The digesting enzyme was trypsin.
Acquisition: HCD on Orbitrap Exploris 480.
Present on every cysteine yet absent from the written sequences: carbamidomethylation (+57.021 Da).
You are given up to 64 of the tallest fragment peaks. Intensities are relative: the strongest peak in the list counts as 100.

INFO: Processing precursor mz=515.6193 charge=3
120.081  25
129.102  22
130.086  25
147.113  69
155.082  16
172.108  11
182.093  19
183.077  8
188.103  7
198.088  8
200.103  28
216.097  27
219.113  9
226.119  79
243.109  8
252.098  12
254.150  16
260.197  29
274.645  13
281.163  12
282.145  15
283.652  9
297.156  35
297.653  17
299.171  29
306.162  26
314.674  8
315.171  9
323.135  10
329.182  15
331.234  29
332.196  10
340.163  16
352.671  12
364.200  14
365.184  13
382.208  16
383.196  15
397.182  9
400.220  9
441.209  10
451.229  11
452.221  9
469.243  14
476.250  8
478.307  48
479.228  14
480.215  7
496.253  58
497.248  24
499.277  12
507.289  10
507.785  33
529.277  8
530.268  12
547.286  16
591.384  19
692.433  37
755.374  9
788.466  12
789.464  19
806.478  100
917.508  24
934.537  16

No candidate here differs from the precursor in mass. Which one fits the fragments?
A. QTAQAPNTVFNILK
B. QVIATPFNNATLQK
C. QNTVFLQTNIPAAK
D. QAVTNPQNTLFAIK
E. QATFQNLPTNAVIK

The answer is QAVTNPQNTLFAIK, option D. Matching b and y ions: 2 for A, 1 for B, 2 for C, 11 for D and 3 for E.

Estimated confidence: confident, 99%
Assigned peaks: 120.081 (F immonium); 129.102 (y1-H2O); 130.086 (y1-NH3); 147.113 (y1); 172.108 (a2); 182.093 (b2-H2O); 183.077 (b2-NH3); 188.103 (int. TN-CO); 198.088 (int. TN-H2O); 200.103 (b2); 216.097 (int. TN); 219.113 (int. FA); 226.119 (int. PQ); 243.109 (int. QN); 260.197 (y2); 281.163 (b3-H2O); 282.145 (b3-NH3); 299.171 (b3); 329.182 (int. NTL); 331.234 (y3); 332.196 (int. LFA); 340.163 (int. NPQ); 382.208 (b4-H2O); 383.196 (b4-NH3); 400.220 (b4); 441.209 (int. TNPQ); 476.250 (int. NTLF); 478.307 (y4); 496.253 (b5-H2O); 507.289 (y9-H2O++); 507.785 (y9-NH3++); 591.384 (y5); 692.433 (y6); 788.466 (y7-H2O); 806.478 (y7); 917.508 (y8-NH3); 934.537 (y8)